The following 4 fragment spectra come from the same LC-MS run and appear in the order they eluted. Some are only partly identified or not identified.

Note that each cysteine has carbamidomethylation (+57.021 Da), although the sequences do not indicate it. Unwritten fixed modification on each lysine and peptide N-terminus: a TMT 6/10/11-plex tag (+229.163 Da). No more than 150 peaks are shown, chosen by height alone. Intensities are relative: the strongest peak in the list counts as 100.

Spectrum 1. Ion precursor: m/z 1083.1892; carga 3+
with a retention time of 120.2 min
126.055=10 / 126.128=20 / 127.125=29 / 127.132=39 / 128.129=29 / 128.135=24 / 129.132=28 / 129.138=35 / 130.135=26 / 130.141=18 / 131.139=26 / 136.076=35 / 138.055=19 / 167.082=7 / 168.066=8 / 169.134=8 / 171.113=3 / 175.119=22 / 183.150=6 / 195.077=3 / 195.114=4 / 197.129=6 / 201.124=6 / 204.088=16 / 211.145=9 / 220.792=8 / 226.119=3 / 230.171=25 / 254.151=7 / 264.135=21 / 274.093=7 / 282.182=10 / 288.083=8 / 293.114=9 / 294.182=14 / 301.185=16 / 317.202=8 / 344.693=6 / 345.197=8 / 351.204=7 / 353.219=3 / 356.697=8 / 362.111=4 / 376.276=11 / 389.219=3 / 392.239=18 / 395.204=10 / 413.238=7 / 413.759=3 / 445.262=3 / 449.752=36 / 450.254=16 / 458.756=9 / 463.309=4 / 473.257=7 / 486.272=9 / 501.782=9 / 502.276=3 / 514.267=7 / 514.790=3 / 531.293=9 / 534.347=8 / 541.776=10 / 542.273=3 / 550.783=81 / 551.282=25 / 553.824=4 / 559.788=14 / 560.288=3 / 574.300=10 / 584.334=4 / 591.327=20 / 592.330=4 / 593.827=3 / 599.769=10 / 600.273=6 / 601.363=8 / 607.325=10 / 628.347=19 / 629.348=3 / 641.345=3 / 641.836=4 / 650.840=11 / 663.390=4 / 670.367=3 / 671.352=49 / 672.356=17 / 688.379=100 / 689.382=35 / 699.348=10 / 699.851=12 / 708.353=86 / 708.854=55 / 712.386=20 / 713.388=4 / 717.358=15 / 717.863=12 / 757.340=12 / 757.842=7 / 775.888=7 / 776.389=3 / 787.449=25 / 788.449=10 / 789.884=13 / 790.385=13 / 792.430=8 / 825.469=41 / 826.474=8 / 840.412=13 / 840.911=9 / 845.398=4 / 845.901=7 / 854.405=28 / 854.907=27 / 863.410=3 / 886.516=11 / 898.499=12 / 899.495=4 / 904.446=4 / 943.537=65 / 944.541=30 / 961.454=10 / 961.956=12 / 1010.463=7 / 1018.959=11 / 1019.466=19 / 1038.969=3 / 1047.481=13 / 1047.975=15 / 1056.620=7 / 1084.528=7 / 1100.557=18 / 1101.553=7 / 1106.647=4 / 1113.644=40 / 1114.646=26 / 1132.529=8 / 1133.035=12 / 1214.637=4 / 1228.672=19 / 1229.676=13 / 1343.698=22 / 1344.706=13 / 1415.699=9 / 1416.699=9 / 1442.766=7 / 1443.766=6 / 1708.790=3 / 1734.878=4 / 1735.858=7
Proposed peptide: SQRIS[+79.9663]DSDISDYEVDDGIGVVPPVGYR
Conf.: confident, 98%
Alternative assignments: none
Marked peaks: y1 175.12 | y3 395.20 | y5 591.33 | y6 688.38 | y6^2 344.69 | y7 787.45 | y8 886.52 | y9 943.54 | y10 1056.62 | y11 1113.64 | y12 1228.67 | y13 1343.70 | y14 1442.77 | y16 1734.88 | b1 317.20 | b2 445.26 | b3 601.36 | b3^2 301.19 | b8^2 599.77 | b11^2 757.34 | y5-NH3 574.30 | y6-NH3 671.35 | b3-NH3 584.33 | b5-H3PO4^2 392.24 | b6-H3PO4 898.50 | b6-H3PO4^2 449.75 | b8-H3PO4 1100.56 | b8-H3PO4^2 550.78 | b9-H3PO4^2 607.33 | b10-H3PO4^2 650.84 | b11-H3PO4 1415.70 | b11-H3PO4^2 708.35 | b12-H3PO4^2 789.88 | b13-H3PO4^2 854.41 | b15-H3PO4^2 961.45 | b16-H3PO4^2 1018.96 | b17-H3PO4^2 1047.48 | b19-H3PO4^2 1132.53 | VP-CO internal 169.13 | GI internal 171.11 | PP internal 195.11 | VP internal 197.13 | IS internal 201.12 | PVG internal 254.15 | DDG internal 288.08 | YE internal 293.11 | VPP internal 294.18 | PPVG internal 351.20 | GVVP internal 353.22 | PPVGY internal 514.27 | imm. Y 136.08 | intact tag 230.17 | reporter 126.13 | reporter 127.13 | reporter 127.13 | reporter 128.13 | reporter 128.14 | reporter 129.13 | reporter 129.14 | reporter 130.14 | reporter 130.14 | reporter 131.14 | b6-H3PO4^2 iso1 450.25 | b8-H3PO4^2 iso1 551.28 | y5 iso1 592.33 | b8^2 iso1 600.27 | y6-NH3 iso1 672.36 | y6 iso1 689.38 | b11-H3PO4^2 iso1 708.85 | b11^2 iso1 757.84 | y7 iso1 788.45 | b12-H3PO4^2 iso1 790.39 | b13-H3PO4^2 iso1 854.91 | b6-H3PO4 iso1 899.50 | y9 iso1 944.54 | b15-H3PO4^2 iso1 961.96 | b16-H3PO4^2 iso1 1019.47 | b17-H3PO4^2 iso1 1047.98 | b8-H3PO4 iso1 1101.55 | y11 iso1 1114.65 | b19-H3PO4^2 iso1 1133.04 | y12 iso1 1229.68 | y13 iso1 1344.71 | b11-H3PO4 iso1 1416.70 | y14 iso1 1443.77

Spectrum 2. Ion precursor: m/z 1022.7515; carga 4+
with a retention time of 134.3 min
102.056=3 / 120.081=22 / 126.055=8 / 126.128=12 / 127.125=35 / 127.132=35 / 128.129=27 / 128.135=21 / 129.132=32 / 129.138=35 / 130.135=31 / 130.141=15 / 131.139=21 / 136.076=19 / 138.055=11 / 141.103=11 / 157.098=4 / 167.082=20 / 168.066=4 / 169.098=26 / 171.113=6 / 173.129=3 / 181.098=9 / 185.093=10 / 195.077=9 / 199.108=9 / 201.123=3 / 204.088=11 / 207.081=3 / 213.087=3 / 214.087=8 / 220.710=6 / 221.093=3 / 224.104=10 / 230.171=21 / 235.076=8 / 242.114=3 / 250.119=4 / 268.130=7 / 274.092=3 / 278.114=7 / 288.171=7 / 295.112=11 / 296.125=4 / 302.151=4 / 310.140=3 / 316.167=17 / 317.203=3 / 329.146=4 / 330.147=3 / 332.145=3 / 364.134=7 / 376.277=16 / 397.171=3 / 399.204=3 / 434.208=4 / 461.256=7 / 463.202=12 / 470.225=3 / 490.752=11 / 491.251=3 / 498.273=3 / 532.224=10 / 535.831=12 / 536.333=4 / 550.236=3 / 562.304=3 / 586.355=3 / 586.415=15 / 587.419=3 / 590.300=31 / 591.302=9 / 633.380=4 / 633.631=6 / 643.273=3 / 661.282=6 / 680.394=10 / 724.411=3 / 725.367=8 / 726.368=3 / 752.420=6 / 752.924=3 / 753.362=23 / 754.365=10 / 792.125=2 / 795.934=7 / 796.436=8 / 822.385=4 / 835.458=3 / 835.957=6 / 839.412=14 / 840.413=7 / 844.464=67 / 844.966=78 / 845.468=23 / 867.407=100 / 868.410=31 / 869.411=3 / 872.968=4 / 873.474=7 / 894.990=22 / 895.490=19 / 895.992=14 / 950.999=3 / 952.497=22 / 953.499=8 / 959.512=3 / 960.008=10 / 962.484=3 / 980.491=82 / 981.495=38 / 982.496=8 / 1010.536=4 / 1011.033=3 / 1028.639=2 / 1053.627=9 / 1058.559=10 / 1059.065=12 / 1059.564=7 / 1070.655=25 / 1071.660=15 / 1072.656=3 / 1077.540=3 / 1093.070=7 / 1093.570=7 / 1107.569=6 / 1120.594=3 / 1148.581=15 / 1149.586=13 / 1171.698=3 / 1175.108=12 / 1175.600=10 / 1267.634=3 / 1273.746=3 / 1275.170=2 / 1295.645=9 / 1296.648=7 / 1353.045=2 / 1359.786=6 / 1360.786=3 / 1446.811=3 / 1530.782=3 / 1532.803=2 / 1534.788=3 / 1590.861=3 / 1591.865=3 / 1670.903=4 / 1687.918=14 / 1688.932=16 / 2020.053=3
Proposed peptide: SGSEYNLPAFM[+15.9949]SLYS[+79.9663]PTETPSGSSTTPSSGRPLK
Conf.: fairly confident, 90%
Alternative assignments: none
Marked peaks: y1 376.28 | y3 586.42 | y8 1070.66 | y8^2 535.83 | y9 1171.70 | y9^2 586.36 | y11 1359.79 | y11^2 680.39 | y12 1446.81 | y13^2 752.42 | y14 1590.86 | y14^2 795.93 | y15 1687.92 | y15^2 844.46 | y16^2 894.99 | y17^2 959.51 | y19^2 1058.56 | b1 317.20 | b3 461.26 | b4 590.30 | b5 753.36 | b6 867.41 | b7 980.49 | b8 1077.54 | b9 1148.58 | b10 1295.65 | y8-NH3 1053.63 | y15-NH3 1670.90 | y15-H2O^2 835.46 | y15-NH3^2 835.96 | y17-NH3^2 951.00 | y20-H3PO4^2 1093.07 | b7-H2O 962.48 | a4 562.30 | a5 725.37 | a6 839.41 | a7 952.50 | PA-CO internal 141.10 | PS-CO internal 157.10 | PS-H2O internal 167.08 | PA internal 169.10 | PT-CO internal 171.11 | SL-CO internal 173.13 | PT-H2O internal 181.10 | PS internal 185.09 | PT internal 199.11 | SL internal 201.12 | M[+15.9949]S-CO internal 207.08 | PSG-H2O internal 224.10 | M[+15.9949]S internal 235.08 | PSG internal 242.11 | YN-CO internal 250.12 | YN internal 278.11 | FM[+15.9949] internal 295.11 | PAF internal 316.17 | PSGS internal 329.15 | TET internal 332.15 | PAFM[+15.9949] internal 463.20 | PAFM[+15.9949]S internal 550.24 | imm. E 102.06 | imm. F 120.08 | imm. Y 136.08 | intact tag 230.17 | reporter 126.13 | reporter 127.13 | reporter 127.13 | reporter 128.13 | reporter 128.14 | reporter 129.13 | reporter 129.14 | reporter 130.14 | reporter 130.14 | reporter 131.14 | y8^2 iso1 536.33 | y3 iso1 587.42 | b4 iso1 591.30 | a5 iso1 726.37 | y13^2 iso1 752.92 | b5 iso1 754.37 | y14^2 iso1 796.44 | a6 iso1 840.41 | y15^2 iso1 844.97 | y15^2 iso2 845.47 | b6 iso1 868.41 | b6 iso2 869.41 | y16^2 iso1 895.49 | y16^2 iso2 895.99 | a7 iso1 953.50 | b7 iso1 981.50 | b7 iso2 982.50 | y19^2 iso1 1059.07 | y19^2 iso2 1059.56 | y8 iso1 1071.66 | y8 iso2 1072.66 | y20-H3PO4^2 iso1 1093.57 | b9 iso1 1149.59 | b10 iso1 1296.65 | y11 iso1 1360.79 | y14 iso1 1591.87 | y15 iso1 1688.93

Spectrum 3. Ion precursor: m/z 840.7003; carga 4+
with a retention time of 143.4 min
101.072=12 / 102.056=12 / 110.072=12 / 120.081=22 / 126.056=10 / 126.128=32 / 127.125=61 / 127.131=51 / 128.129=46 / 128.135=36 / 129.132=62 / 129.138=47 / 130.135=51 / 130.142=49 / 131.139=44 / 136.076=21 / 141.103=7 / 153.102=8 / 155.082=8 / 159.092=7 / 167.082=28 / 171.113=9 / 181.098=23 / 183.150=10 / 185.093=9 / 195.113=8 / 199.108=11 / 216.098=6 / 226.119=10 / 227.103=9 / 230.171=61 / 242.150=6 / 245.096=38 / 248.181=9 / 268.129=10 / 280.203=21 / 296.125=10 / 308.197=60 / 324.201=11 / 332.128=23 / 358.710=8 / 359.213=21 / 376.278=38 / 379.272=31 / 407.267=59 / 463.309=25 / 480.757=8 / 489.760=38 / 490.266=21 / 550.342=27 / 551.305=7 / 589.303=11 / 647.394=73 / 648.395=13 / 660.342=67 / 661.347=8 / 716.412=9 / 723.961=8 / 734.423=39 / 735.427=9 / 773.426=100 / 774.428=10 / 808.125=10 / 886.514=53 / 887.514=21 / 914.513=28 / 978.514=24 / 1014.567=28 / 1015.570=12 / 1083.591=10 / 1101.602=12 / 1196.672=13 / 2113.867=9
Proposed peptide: ETEALLQSIGIS[+79.9663]PEPPLVPTPM[+15.9949]SPSSK
Conf.: leaning, 80%
Alternative assignments: ETEALLQSIGISPEPPLVPT[+79.9663]PM[+15.9949]SPSSK - doubtful, 20%
Marked peaks, assuming the first: y1 376.28 | y2 463.31 | y3 550.34 | y4 647.39 | y4^2 324.20 | y5 734.42 | y7 978.51 | y7^2 489.76 | b1 359.21 | b3 589.30 | b4 660.34 | b5 773.43 | b6 886.51 | b7 1014.57 | b8 1101.60 | y5-H2O 716.41 | y5-H2O^2 358.71 | y7-CH4SO 914.51 | y7-H2O^2 480.76 | y8-CH4SO 1015.57 | b8-H2O 1083.59 | b9-H2O 1196.67 | SP-H2O internal 167.08 | IG internal 171.11 | PT-H2O internal 181.10 | SP internal 185.09 | PP internal 195.11 | PT internal 199.11 | QS internal 216.10 | PE internal 227.10 | LQ internal 242.15 | PM[+15.9949] internal 245.10 | PPL internal 308.20 | PM[+15.9949]S internal 332.13 | PPLV internal 407.27 | imm. Q 101.07 | imm. E 102.06 | intact tag 230.17 | reporter 126.13 | reporter 127.13 | reporter 127.13 | reporter 128.13 | reporter 128.14 | reporter 129.13 | reporter 129.14 | reporter 130.14 | reporter 130.14 | reporter 131.14 | y7^2 iso1 490.27 | y4 iso1 648.40 | b4 iso1 661.35 | y5 iso1 735.43 | b5 iso1 774.43 | b6 iso1 887.51

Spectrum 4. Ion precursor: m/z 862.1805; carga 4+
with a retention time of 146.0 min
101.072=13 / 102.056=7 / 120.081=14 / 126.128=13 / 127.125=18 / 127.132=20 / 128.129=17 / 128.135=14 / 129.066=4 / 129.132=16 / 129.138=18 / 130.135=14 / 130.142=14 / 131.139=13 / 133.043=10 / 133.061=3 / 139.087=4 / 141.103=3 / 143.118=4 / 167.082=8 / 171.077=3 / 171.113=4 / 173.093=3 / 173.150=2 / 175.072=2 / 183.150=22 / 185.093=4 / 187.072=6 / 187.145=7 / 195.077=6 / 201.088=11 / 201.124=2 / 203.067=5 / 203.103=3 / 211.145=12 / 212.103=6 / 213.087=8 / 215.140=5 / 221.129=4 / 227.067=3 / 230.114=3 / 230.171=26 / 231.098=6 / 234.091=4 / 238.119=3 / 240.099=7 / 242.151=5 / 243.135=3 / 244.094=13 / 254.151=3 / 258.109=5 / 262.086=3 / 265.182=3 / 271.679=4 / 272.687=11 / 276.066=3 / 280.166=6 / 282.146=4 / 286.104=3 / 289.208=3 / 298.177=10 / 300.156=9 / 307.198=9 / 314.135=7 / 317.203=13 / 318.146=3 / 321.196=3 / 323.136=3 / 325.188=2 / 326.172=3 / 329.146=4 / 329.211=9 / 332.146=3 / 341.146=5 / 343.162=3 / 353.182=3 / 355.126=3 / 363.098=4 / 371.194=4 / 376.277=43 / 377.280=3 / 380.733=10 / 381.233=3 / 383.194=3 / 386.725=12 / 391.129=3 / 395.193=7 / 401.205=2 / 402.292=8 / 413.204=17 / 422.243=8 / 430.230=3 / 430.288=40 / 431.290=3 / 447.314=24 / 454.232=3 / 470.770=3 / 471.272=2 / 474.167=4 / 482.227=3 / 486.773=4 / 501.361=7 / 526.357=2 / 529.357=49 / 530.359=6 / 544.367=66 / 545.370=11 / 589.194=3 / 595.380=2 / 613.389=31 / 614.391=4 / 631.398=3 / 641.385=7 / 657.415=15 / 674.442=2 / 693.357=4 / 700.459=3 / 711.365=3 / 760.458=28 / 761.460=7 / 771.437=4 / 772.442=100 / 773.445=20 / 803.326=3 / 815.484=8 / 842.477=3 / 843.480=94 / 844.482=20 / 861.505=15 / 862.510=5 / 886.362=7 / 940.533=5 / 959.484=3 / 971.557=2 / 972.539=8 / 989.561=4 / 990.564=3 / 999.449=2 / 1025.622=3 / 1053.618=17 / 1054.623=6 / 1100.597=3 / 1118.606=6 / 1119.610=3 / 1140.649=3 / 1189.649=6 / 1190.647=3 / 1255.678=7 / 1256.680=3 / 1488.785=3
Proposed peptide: SLVQDAPLSDCTETIEGLAEQTFS[+79.9663]PAK
Conf.: confident, 99%
Alternative assignments: none
Marked peaks: y1 376.28 | y2 447.31 | y3 544.37 | y3^2 272.69 | y4 711.37 | y6 959.48 | b1 317.20 | b2 430.29 | b3 529.36 | b4 657.42 | b5 772.44 | b6 843.48 | b7 940.53 | b8 1053.62 | b9 1140.65 | b10 1255.68 | y3-H2O 526.36 | y4-H3PO4 613.39 | y4-H2O 693.36 | y4-H3PO4^2 307.20 | y5-H3PO4 760.46 | y5-H3PO4^2 380.73 | y7-H3PO4 989.56 | y8-H3PO4 1118.61 | y9-H3PO4 1189.65 | y12-H3PO4 1488.79 | a1 289.21 | a2 402.29 | a3 501.36 | a6 815.48 | a8 1025.62 | GL-CO internal 143.12 | GL internal 171.11 | AE-CO internal 173.09 | SD-CO internal 175.07 | PL-CO internal 183.15 | DA internal 187.07 | TI-CO internal 187.15 | AE internal 201.09 | LS internal 201.12 | SD internal 203.07 | TE-CO internal 203.10 | PL internal 211.15 | QT-H2O internal 212.10 | TE-H2O internal 213.09 | TI internal 215.14 | QT internal 230.11 | TE internal 231.10 | CT-CO internal 234.09 | EQ-H2O internal 240.10 | GLA internal 242.15 | IE internal 243.14 | QD internal 244.09 | EQ internal 258.11 | CT internal 262.09 | DC internal 276.07 | PLS-H2O internal 280.17 | IEG-H2O internal 282.15 | PLS internal 298.18 | IEG internal 300.16 | TET-H2O internal 314.14 | AEQ internal 329.15 | TET internal 332.15 | VQD internal 343.16 | SDC internal 363.10 | EGLA internal 371.19 | CTE internal 391.13 | TIEG internal 401.21 | PLSD internal 413.20 | imm. Q 101.07 | imm. E 102.06 | imm. F 120.08 | imm. C(cam) 133.04 | intact tag 230.17 | reporter 126.13 | reporter 127.13 | reporter 127.13 | reporter 128.13 | reporter 128.14 | reporter 129.13 | reporter 129.14 | reporter 130.14 | reporter 130.14 | reporter 131.14 | y1 iso1 377.28 | y5-H3PO4^2 iso1 381.23 | b2 iso1 431.29 | b3 iso1 530.36 | y3 iso1 545.37 | y4-H3PO4 iso1 614.39 | y5-H3PO4 iso1 761.46 | b5 iso1 773.45 | b6 iso1 844.48 | y7-H3PO4 iso1 990.56 | b8 iso1 1054.62 | y8-H3PO4 iso1 1119.61 | y9-H3PO4 iso1 1190.65 | b10 iso1 1256.68

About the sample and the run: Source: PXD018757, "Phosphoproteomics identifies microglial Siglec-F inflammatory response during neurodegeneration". Material from Mus musculus was analysed. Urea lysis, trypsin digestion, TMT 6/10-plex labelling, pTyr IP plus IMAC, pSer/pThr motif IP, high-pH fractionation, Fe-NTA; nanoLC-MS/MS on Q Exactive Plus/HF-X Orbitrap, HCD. Sample conditions: method: TMT labelled, phosphopeptide enrichment, LC-MS/MS. Proteolysis was carried out with trypsin. For these spectra the fragmentation method was HCD.